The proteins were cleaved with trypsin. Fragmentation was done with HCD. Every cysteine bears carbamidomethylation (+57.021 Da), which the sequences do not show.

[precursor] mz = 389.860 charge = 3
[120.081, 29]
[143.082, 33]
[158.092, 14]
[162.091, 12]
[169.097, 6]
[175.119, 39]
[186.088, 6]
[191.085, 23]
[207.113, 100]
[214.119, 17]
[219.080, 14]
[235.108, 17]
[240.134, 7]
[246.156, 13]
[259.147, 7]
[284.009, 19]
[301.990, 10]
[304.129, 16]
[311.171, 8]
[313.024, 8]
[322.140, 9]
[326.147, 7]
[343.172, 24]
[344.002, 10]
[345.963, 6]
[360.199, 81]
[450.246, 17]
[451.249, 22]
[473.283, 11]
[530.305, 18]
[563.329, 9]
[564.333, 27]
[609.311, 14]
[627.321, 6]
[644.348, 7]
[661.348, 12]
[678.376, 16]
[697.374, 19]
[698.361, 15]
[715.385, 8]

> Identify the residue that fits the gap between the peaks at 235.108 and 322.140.
The interval measures 87.032 and matches serine (S), residue mass 87.032.

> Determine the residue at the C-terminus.
Arginine, R.

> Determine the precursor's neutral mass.
By the relation M = (m/z − 1.00728) × 3, M is 1166.558 Da.

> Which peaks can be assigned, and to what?
imm. F: 120.08
y1-NH3: 158.09
y1: 175.12
int(AN): 186.09
int(SM-CO): 191.09
a2: 207.11
int(SM): 219.08
b2: 235.11
y2: 246.16
b3-H2O: 304.13
b3: 322.14
y3-NH3: 343.17
y3: 360.20
y4: 473.28
y5: 530.31
y6-NH3: 627.32
y6: 644.35
y7-NH3: 698.36
y7: 715.39

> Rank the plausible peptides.
SFSMANGLNAR - 0.90

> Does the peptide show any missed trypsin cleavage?
None were missed.

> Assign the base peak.
Peak m/z 207.113 -> a2: the first 2 residues (SF), charge 1+, minus CO.

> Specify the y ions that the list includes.
y1, y2, y3, y4, y5, y6 and y7.